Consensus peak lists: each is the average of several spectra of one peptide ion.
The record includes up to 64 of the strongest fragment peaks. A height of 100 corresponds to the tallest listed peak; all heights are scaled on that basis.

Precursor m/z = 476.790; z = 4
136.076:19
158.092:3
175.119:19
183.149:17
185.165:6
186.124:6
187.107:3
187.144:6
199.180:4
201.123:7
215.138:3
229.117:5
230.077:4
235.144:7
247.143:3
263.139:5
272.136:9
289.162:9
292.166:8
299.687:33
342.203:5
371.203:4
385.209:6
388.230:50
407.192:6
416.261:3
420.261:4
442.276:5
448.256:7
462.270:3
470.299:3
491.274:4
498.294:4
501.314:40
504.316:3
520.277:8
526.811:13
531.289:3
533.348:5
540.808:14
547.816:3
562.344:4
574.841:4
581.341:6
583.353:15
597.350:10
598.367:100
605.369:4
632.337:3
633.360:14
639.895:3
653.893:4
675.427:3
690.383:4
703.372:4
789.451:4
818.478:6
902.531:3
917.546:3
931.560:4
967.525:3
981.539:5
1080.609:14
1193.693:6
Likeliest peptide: YKDLIGKYVILPLVNR (confident)
Modified residues: none | Calculated monoisotopic mass: 1903.1295 Da | Cleavages seen: 14 of 15 | Residues whose order the peaks leave open: Y1-K2
Fragment assignments: 598.367 [y5], 388.230 [y3], 501.314 [y4], 299.687 [y5^2], 175.119 [y1], 136.076 [immonium Y], 633.360 [b5], 540.808 [b9^2], 1080.609 [b9], 597.350 [b10^2], 289.162 [y2], 272.136 [y2-NH3], 520.277 [b4], 292.166 [b2], 448.256 [int. GKYV], 201.123 [int. DL-CO], 235.144 [int. YV-CO], 186.124 [int. GK], 407.192 [b3], 1193.693 [b10], 581.341 [y5-NH3], 818.478 [b7], 263.139 [int. YV], 229.117 [int. DL], 342.203 [int. DLI], 981.539 [b8], 371.203 [y3-NH3], 690.383 [b6], 605.369 [a5], 491.274 [b8^2], 653.893 [b11^2], 158.092 [y1-NH3], 462.270 [int. IGKY], 504.316 [int. KYVI], 470.299 [int. KDLI]

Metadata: Sample origin: Escherichia coli. Spectra were acquired by HCD fragmentation.